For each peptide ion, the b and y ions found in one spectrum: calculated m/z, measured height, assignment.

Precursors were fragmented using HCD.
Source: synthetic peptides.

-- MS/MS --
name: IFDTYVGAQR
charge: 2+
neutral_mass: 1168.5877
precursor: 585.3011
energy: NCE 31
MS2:
175.119 | 18% y1+; 261.160 | 28% b2+; 303.178 | 5% y2+; 347.188 | 1% y6++; 374.215 | 4% y3+;
376.187 | 10% b3+; 431.236 | 42% y4+; 477.234 | 6% b4+; 530.305 | 44% y5+; 640.298 | 1% b5+;
693.368 | 29% y6+; 739.366 | 1% b6+; 794.416 | 42% y7+; 867.425 | 1% b8+; 909.442 | 100% y8+;
1056.511 | 33% y9+

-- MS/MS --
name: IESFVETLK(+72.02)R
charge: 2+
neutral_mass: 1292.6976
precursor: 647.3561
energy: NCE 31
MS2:
175.119 | 30% y1+; 243.134 | 73% b2+; 330.166 | 24% b3+; 359.708 | 1% y5++; 375.235 | 8% y2+;
409.243 | 6% y6++; 477.234 | 4% b4+; 488.319 | 8% y3+; 526.293 | 1% y8++; 576.303 | 1% b5+;
589.367 | 32% y4+; 705.345 | 1% b6+; 718.409 | 77% y5+; 806.393 | 1% b7+; 817.478 | 52% y6+;
964.546 | 28% y7+; 1051.578 | 100% y8+; 1180.621 | 18% y9+

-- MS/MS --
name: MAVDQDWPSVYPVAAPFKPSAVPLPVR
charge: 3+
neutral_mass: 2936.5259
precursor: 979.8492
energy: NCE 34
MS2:
175.119 | 15% y1+; 203.085 | 51% b2+; 302.153 | 12% b3+; 371.240 | 5% y3+; 417.180 | 11% b4+;
532.335 | 2% y10++; 545.239 | 3% b5+; 581.377 | 20% y5+; 654.395 | 9% y12++; 660.266 | 7% b6+;
680.445 | 4% y6+; 689.914 | 6% y13++; 725.432 | 2% y14++; 751.482 | 3% y7+; 823.493 | 28% y16++;
838.515 | 3% y8+; 846.345 | 5% b7+; 905.025 | 11% y17++; 935.567 | 74% y9+; 998.075 | 1% y19++;
1046.601 | 17% y20++; 1063.662 | 10% y10+; 1139.641 | 4% y21++; 1210.731 | 7% y11+; 1307.783 | 100% y12+;
1378.821 | 32% y13+; 1449.858 | 22% y14+; 1548.926 | 7% y15+; 1645.979 | 61% y16+; 1809.042 | 11% y17+

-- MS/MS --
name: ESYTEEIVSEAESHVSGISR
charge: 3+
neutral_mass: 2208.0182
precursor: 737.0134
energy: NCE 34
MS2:
175.119 | 75% y1+; 217.082 | 34% b2+; 262.151 | 12% y2+; 378.212 | 8% y7++; 380.145 | 5% b3+;
421.728 | 9% y8++; 432.257 | 16% y4+; 481.193 | 6% b4+; 519.289 | 75% y5+; 521.767 | 21% y10++;
586.289 | 17% y11++; 610.235 | 5% b5+; 618.357 | 43% y6+; 629.805 | 85% y12++; 679.339 | 67% y13++;
735.881 | 25% y14++; 755.416 | 36% y7+; 800.402 | 20% y15++; 842.448 | 57% y8+; 864.924 | 20% y16++;
915.447 | 11% y17++; 971.490 | 52% y9+; 974.445 | 8% b18++; 1042.528 | 59% y10+; 1171.570 | 29% y11+;
1258.602 | 100% y12+; 1357.671 | 39% y13+; 1470.755 | 8% y14+